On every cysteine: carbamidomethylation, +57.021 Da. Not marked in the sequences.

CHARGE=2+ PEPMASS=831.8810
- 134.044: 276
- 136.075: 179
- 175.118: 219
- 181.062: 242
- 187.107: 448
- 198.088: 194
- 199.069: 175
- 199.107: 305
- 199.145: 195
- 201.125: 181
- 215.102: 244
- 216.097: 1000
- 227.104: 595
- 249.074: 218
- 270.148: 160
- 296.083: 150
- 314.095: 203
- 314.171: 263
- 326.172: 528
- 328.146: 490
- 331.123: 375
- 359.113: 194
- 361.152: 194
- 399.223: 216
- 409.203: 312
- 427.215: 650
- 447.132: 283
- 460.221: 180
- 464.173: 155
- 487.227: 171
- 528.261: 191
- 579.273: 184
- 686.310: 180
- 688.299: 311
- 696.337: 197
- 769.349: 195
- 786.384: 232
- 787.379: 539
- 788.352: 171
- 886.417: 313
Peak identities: 134.044 (y(1)) | 199.107 (b(2)) | 249.074 (y(2)) | 314.171 (int VVD) | 326.172 (int PEV) | 328.146 (b(3)) | 331.123 (int SQD) | 359.113 (y(3)-H2O) | 361.152 (int VTC) | 399.223 (a(4)) | 409.203 (b(4)-H2O) | 427.215 (b(4)) | 447.132 (y(4)-NH3) | 460.221 (int VTCV) | 528.261 (b(5)) | 686.310 (int PEVTCV) | 688.299 (b(6)) | 769.349 (b(7)-H2O) | 787.379 (b(7)) | 886.417 (b(8))
Candidate peptides:
  TPEVTCVVVDVSQDD: 99%
Monoisotopic mass: 1661.7454 Da | Backbone bonds with an ion: 9 of 14

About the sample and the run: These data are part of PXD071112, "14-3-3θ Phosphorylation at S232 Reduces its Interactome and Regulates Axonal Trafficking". The biological material was derived from Mus musculus. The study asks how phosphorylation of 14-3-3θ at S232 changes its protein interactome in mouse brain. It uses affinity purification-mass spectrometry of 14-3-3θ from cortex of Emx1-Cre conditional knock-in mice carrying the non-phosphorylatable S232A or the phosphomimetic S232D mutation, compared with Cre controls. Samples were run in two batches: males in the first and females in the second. The sample: material: cerebral cortex; genotype: Cre control; sex: male; time: 3 months of age; extract: anti-14-3-3θ immunoprecipitation. Protease: trypsin. Setup: LTQ Orbitrap Velos, HCD.